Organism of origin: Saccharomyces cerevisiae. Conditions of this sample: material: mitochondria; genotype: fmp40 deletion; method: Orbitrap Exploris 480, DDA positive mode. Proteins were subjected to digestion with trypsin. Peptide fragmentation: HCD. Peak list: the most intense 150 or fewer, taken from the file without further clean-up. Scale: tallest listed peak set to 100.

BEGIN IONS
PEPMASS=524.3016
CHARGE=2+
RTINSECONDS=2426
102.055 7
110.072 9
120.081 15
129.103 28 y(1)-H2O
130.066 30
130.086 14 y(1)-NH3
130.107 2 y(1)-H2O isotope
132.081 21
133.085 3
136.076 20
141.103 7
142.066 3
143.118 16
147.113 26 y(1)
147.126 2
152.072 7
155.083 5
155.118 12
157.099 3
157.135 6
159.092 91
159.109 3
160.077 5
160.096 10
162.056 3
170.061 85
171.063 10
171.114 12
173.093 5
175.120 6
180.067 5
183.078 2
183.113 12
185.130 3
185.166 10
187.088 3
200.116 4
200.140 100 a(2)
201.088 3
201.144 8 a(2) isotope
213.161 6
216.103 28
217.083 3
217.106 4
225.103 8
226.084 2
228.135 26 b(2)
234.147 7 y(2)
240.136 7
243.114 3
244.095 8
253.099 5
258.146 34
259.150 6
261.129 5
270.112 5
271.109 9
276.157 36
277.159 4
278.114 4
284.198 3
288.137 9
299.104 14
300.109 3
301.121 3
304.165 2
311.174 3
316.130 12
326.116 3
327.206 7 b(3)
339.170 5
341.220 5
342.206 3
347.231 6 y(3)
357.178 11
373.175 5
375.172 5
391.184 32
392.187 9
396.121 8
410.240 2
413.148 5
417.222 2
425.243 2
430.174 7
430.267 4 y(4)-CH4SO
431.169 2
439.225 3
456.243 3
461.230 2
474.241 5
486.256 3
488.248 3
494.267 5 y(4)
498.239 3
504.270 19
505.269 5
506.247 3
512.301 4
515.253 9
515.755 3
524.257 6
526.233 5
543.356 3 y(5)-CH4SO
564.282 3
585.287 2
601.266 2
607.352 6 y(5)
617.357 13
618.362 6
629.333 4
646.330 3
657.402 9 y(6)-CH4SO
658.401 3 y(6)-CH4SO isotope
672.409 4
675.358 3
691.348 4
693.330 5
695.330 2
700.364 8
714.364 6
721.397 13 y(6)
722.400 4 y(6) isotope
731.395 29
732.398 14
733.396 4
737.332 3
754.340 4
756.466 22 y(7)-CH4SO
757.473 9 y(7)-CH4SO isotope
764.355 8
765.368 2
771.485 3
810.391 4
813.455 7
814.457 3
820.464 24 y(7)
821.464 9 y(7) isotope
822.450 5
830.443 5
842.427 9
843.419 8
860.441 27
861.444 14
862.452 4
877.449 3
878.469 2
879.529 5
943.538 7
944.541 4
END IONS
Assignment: NIVNLM[Oxidation]ISK
Probability: 0.99
Also possible: n/a
Modifications: oxidation on M6
Formula: C45H82N12O14S
Calculated mass: 1046.5794 Da
Share of listed intensity explained: 24%
Bond coverage: 7 of 8
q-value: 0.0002
Protein: Ribonuclease P protein component, mitochondrial (RPM2, Q02773)
Taxon: Saccharomyces cerevisiae
Precursor neutral mass: 1046.589 Da
Probable co-eluting peptide: WENLIDEK, 2+, precursor 523.76. Ions: 276.16 is y(2) | 316.13 is b(2) | 391.18 is y(3) | 430.17 is b(3) | 504.27 is y(4) | 617.36 is y(5) | 731.40 is y(6) | 860.44 is y(7)